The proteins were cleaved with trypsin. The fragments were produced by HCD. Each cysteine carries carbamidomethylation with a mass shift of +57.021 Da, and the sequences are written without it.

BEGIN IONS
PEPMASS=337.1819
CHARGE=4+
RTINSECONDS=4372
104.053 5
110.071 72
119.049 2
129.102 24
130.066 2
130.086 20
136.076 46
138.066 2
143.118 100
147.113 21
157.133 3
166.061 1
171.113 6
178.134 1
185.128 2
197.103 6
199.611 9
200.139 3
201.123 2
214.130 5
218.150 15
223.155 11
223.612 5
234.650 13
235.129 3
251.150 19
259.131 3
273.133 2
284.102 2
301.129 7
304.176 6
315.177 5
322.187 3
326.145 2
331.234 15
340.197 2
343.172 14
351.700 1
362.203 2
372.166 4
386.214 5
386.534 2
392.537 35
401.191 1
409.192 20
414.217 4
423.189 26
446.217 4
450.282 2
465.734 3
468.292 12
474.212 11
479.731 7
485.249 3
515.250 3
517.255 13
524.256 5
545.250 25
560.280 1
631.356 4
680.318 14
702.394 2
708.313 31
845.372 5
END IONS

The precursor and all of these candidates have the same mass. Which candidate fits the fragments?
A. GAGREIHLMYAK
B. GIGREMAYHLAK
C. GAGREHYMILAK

B fits best. Matched b and y ions by option: 2 for A, 10 for B and 3 for C.

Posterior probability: 99%
Fragment annotation: Imm-M = 104.053, Imm-H = 110.071, y1-H2O = 129.102, y1-NH3 = 130.086, Imm-Y = 136.076, a2 = 143.118, y1 = 147.113, internal-LA-CO = 157.133, b2 = 171.113, internal-LA = 185.128, a3 = 200.139, y2-NH3 = 201.123, internal-GR = 214.130, y2 = 218.150, internal-HL-CO = 223.155, y4^2+ = 234.650, internal-HL = 251.150, internal-YH-CO = 273.133, internal-YH = 301.129, internal-HLA = 322.187, y3 = 331.234, internal-GRE = 343.172, y6^2+ = 351.700, internal-AYH = 372.166, y10^3+ = 392.537, internal-YHL = 414.217, y4-H2O = 450.282, y4 = 468.292, internal-GREM = 474.212, internal-AYHL = 485.249, y5 = 631.356, y6 = 702.394